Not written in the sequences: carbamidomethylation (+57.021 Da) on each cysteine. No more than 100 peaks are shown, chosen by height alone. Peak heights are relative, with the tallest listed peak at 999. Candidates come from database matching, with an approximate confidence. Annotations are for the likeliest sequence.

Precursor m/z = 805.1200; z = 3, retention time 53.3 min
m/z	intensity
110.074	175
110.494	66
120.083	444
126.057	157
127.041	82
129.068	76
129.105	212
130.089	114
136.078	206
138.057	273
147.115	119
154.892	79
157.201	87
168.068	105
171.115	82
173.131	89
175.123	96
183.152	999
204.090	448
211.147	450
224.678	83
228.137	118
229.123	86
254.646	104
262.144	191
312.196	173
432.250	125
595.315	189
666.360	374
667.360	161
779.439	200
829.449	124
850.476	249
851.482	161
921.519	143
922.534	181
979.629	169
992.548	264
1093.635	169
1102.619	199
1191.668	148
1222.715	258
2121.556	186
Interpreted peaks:
147.115	y1 +K
262.144	y2 +D
432.250	y4 +GL
595.315	y5 +Y
666.360	y6 +A
779.439	y7 +I
850.476	y8 +A
921.519	y9 +A
992.548	y10 +A
129.105	y1-18
130.089	y1-17
136.078	imm(Y)
667.360	y6+i
851.482	y8+i
Candidate peptides:
1. TGLNVLRIINEPTAAAIAYGLDK, high
Organism: Homo sapiens
Residues the ladder does not order: T1-T13, G20-L21

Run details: Sample source (organism): Homo sapiens. Peptide fragmentation: HCD.